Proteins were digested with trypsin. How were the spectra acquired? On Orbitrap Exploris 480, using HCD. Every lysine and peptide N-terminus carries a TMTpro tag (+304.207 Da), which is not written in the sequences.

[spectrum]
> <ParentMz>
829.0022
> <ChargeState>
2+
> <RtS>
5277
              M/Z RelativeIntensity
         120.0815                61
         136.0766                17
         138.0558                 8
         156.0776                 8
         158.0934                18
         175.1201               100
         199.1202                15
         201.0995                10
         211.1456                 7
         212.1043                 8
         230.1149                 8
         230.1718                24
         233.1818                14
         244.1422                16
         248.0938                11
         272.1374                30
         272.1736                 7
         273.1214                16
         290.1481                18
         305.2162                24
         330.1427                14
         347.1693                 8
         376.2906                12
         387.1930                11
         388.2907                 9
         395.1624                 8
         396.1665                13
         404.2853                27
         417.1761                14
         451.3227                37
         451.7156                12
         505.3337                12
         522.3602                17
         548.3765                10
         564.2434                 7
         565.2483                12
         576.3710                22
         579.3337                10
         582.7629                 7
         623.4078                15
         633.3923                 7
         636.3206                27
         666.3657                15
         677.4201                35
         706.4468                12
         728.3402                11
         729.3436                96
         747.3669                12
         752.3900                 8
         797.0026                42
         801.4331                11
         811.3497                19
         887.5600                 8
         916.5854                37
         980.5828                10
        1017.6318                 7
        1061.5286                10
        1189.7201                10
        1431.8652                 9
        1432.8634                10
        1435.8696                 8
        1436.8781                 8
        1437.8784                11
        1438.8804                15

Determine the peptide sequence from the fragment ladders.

Precursor record: m/z 829.0022 | charge 2+ | neutral mass 1655.990 Da.

y-ion ladder, read starting at the C-terminus, from H2O plus a proton (19.018):
y1 451.3227: +432.3049 = K(+304.21)
y2 522.3602: +71.0375 = A
y3 623.4078: +101.0476 = T
y ion 980.5828: +357.1750 = a gap (residues unknown)
Delta mass, final y ion to intact peptide (MH+): 676.41 = a gap (residues unknown)

From the N-terminus, the b series, with one proton (1.007) as its origin:
b1 404.2853: +403.2780 = V with the terminal +304.21
b2 505.3337: +101.0484 = T
b3 576.3710: +71.0373 = A
b4 677.4201: +101.0491 = T
b6 887.5600: +210.1399 = possibly L/I + P

Joining the ladders at b 887.5600 and y 623.4078: 147.04 = M(+15.99)

That gives VTAT[gap 210.1399]M[Oxidation]TAK; these steps do not settle the rest.

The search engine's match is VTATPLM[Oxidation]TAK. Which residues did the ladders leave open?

Gap 210.1399 -> PL (210.137)
Total: 1655.978 Da calculated, 1655.990 Da from the precursor.

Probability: 99%
Matched peaks:
451.3227,y(1)
522.3602,y(2)
623.4078,y(3)
980.5828,y(6)
404.2853,b(1)
505.3337,b(2)
576.3710,b(3)
677.4201,b(4)
887.5600,b(6)
706.4468,y(4)-CH4SO
916.5854,y(6)-CH4SO
1017.6318,y(7)-CH4SO
1189.7201,y(9)-CH4SO
376.2906,a(1)
548.3765,a(3)
797.0026,precursor-CH4SO^2
305.2162,cleaved tag